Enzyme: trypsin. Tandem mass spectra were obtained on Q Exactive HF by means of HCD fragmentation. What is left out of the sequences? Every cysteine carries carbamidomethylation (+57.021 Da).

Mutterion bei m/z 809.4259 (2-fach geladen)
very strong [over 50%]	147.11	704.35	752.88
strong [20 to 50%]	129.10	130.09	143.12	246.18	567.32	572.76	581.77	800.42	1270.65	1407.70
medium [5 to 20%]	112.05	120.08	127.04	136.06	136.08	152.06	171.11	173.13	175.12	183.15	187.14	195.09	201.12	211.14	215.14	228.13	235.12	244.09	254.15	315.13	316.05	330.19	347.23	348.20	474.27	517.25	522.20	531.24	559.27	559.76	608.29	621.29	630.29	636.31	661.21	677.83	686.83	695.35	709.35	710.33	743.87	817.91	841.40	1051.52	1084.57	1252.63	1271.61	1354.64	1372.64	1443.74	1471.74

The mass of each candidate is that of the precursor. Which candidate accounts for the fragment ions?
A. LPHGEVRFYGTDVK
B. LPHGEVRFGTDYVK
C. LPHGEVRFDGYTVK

Option C: LPHGEVRFDGYTVK.

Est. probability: 99%
Labelled peaks: 120.08 (imm(F)), 129.10 (y(1)-18), 130.09 (y(1)-17), 136.08 (imm(Y)), 147.11 (y(1)), 173.13 (internal TV-28), 183.15 (a(2)), 195.09 (internal HG), 201.12 (internal TV), 211.14 (b(2)), 235.12 (internal PH), 246.18 (y(2)), 330.19 (b(3)-18), 347.23 (y(3)), 348.20 (b(3)), 567.32 (y(5)), 636.31 (b(11)(2+)), 677.83 (b(12)-18(2+)), 686.83 (b(12)(2+)), 695.35 (y(12)-18(2+)), 704.35 (y(12)(2+)), 743.87 (y(13)-18(2+)), 752.88 (y(13)(2+)), 800.42 (parent-18(2+)), 1051.52 (b(9)), 1084.57 (y(9)), 1252.63 (y(11)-18), 1270.65 (y(11)), 1271.61 (b(11)), 1354.64 (b(12)-18), 1407.70 (y(12)), 1443.74 (a(13)), 1471.74 (b(13))